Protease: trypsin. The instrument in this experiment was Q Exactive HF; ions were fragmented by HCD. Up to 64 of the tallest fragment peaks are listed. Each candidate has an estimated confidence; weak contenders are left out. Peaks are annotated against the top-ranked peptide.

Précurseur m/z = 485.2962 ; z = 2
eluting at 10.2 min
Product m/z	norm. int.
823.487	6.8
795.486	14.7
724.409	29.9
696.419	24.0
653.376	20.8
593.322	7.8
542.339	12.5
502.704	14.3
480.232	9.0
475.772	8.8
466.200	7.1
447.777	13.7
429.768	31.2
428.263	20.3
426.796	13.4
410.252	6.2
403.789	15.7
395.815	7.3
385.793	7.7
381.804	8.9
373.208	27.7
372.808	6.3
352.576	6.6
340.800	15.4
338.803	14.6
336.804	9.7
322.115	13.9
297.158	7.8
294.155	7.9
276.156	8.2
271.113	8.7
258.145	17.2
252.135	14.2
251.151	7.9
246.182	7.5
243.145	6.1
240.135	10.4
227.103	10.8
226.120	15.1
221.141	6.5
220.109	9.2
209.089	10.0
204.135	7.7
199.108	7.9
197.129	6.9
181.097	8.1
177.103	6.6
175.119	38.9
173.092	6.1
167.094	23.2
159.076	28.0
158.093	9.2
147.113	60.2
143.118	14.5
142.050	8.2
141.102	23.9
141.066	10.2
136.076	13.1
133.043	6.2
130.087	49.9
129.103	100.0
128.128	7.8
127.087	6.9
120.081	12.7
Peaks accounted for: y1 (147.113) | y2 (246.182) | y5 (542.339) | b3 (428.263) | b5 (653.376) | b6 (724.409) | b7 (823.487) | y1-H2O (129.103) | y1-NH3 (130.087) | b3-H2O (410.252) | a6 (696.419) | a7 (795.486) | int PQA (297.158)
Candidates, best first:
1. (cam)-RLTPQAVK, probability 35%
Measured neutral mass: 968.578 Da